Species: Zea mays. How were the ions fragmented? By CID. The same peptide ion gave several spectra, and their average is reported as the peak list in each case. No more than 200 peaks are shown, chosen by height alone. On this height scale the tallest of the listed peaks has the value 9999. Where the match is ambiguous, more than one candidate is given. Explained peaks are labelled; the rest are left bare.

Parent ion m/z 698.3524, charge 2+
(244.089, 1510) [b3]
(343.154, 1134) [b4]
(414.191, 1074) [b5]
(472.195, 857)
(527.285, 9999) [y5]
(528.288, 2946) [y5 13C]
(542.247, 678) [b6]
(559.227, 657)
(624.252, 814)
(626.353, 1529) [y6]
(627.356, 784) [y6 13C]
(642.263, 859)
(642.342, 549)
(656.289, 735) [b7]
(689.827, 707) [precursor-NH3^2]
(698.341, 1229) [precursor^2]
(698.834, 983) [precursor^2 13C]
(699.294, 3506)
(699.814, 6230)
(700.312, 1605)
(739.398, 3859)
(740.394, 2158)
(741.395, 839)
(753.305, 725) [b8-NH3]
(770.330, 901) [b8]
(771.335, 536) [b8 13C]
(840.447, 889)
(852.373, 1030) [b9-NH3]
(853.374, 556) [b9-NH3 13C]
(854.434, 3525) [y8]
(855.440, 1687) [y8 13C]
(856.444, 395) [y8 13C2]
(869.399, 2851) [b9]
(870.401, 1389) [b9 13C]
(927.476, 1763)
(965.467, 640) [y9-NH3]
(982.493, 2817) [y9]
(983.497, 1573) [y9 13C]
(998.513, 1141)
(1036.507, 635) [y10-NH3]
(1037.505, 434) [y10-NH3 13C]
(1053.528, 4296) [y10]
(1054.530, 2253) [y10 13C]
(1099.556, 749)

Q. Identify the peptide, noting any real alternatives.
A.
- DGAVAQNNVPSAPR, probability 0.99

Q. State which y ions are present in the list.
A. y5, y6, y8, y9 and y10.